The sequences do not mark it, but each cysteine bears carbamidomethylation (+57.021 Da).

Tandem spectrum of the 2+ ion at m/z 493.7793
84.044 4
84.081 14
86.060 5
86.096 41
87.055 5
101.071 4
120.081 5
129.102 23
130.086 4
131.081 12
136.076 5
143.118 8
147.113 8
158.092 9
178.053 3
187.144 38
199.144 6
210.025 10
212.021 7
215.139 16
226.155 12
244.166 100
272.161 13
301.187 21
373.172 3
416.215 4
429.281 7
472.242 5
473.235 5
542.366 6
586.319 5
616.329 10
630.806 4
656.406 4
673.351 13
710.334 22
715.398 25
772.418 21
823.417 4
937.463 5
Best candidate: no peptide assigned
Precursor neutral mass: 985.544 Da

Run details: Biological source: Mus musculus. Sample conditions: material: keratinocytes; genotype: Cre-inducible TurboID-MAP3K1 transgenic. Cleavage enzyme: trypsin. Instrument and fragmentation method: Orbitrap Eclipse, HCD.